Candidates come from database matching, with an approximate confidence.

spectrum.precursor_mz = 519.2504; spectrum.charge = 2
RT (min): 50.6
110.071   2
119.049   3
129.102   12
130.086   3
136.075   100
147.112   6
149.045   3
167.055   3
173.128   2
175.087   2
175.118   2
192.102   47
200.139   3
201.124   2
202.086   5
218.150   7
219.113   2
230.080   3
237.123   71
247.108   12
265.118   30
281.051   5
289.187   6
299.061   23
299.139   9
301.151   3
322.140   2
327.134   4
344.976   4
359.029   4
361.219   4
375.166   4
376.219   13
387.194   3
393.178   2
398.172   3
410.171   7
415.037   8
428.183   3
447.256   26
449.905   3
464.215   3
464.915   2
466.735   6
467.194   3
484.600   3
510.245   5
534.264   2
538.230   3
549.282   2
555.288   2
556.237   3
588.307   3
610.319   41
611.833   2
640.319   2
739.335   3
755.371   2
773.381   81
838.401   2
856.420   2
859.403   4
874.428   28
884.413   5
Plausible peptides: {"YTYYASAAK": "99%"}
Formula: C49H68N10O15
Precursor error: -0.3 ppm
Matched intensity: 73%
Cleavages seen: 8 of 8
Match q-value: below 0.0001
Neutral mass: 1036.486 Da
Stretches of unproven order: none
Fragment ions:
mz,ion
129.10,y1-H2O
130.09,y1-NH3
136.08,immonium Y
147.11,y1
200.14,y2-H2O
201.12,y2-NH3
218.15,y2
237.12,a2
247.11,b2-H2O
265.12,b2
289.19,y3
299.14,YY-CO internal
301.15,ASAA internal
322.14,YAS internal
327.13,YY internal
376.22,y4
387.19,y7^2+
393.18,YASA internal
398.17,YYA internal
410.17,b3-H2O
428.18,b3
447.26,y5
510.25,p-H2O^2+
610.32,y6
755.37,y7-H2O
773.38,y7
856.42,y8-H2O
874.43,y8

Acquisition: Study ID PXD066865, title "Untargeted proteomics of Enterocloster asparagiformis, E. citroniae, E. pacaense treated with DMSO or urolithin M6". Conditions of this sample: material: cell lysate; treatment: vehicle (DMSO); time: 4 h. Proteolysis was carried out with trypsin. Spectrometer: Orbitrap Fusion.